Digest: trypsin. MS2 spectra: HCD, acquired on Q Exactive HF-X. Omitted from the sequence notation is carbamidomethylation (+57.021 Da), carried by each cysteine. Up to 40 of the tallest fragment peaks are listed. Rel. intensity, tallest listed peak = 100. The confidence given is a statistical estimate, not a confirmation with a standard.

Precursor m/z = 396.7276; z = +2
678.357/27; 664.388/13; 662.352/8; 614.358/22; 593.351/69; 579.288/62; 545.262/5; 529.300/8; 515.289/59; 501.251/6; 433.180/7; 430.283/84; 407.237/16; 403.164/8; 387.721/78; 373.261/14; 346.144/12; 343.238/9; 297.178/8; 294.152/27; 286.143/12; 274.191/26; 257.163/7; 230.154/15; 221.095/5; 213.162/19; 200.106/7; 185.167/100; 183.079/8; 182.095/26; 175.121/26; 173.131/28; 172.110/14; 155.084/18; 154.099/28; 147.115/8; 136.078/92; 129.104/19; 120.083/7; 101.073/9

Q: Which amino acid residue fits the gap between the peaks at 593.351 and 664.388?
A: gap=71.037; residue=alanine (A); residue mass=71.037

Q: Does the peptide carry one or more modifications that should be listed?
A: No, there is none to report.

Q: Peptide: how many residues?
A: A total of 7 residues.

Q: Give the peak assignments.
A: y1 +R 175.121; y2 +V 274.191; y3 +V 373.261; y4 +G 430.283; y5 +Y 593.351; y5²⁺ 297.178; y6 +A 664.388; b2 +QA 200.106; y2-NH3 257.163; b2-H2O 182.095; b2-NH3 183.079; b3-NH3 346.144; b4-NH3 403.164; b5-H2O 501.251; a1 101.073; a2 172.110; parent-H2O²⁺ 387.721; int YG 221.095; Y immonium 136.078

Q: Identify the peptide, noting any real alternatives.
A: QAYGVVR
Certainty: 0.99
Alternative assignments: -

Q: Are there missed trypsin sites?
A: None present.

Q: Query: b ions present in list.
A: b2.

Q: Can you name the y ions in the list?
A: y1, y2, y3, y4, y5 and y6.

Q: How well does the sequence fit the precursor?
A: Expected m/z 396.7218; deviation +14.7 ppm.